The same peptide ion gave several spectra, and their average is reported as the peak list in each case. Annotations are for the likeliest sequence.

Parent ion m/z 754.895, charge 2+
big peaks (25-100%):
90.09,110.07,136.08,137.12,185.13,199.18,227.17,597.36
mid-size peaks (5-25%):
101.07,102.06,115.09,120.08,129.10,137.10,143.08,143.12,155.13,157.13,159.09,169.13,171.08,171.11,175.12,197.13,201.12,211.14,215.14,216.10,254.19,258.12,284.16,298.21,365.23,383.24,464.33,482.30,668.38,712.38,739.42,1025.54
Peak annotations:
  155.13 y1 +K(+8)
  254.19 y2 +V
  383.24 y3 +E
  482.30 y4 +V
  668.38 y5 +W
  739.42 y6 +A
  227.17 b2 +II
  298.21 b3 +A
  137.12 y1-H2O
  365.23 y3-H2O
  199.18 a2
  115.09 AA-CO internal
  143.08 AA internal
  157.13 IA-CO internal
  185.13 IA internal
  258.12 AW internal
  102.06 E immonium
  159.09 W immonium
Possible identities:
1. IIAADNGDAWVEVK(+8) 99%
Calculated monoisotopic mass: 1507.7762 Da
Explained intensity: 53%
Protein's organism: Escherichia coli

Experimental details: The sample was taken from Escherichia coli. Fragmented using HCD.